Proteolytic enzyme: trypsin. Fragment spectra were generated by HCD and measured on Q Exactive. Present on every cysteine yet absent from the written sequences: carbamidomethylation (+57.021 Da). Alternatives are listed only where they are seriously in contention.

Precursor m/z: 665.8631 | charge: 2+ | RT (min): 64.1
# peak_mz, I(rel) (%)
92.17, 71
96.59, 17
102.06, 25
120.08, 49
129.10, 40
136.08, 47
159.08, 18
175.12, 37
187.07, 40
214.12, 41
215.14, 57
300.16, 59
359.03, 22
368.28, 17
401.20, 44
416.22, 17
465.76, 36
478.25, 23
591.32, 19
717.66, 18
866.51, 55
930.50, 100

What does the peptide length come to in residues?
Residues: 12.

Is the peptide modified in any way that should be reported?
Yes, the peptide is modified: oxidation on M11.

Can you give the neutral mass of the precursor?
Neutral mass = 2 × (m/z − 1.00728) = 1329.712 Da.

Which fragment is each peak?
y(1) +R 175.12, y(4) +GVM(ox) 478.25, y(5) +L 591.32, y(8) +PEL 930.50, y(8)^2+ 465.76, b(2) +GE 187.07, b(3) +I 300.16, b(4) +T 401.20, y(8)-64 866.51, a(2) 159.08, internal IT 215.14, Imm-E 102.06

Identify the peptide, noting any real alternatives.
{"GEITPELLGVM(ox)R": "99%"}

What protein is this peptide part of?
Guanine nucleotide-binding protein G(z) subunit alpha (Gnaz, O70443), residues 118 to 129.

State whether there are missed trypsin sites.
No missed cleavages.

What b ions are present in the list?
b2, b3 and b4.

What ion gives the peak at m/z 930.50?
Identity of m/z 930.50: y(8) - the last 8 residues (PELLGVMR), charge 1+.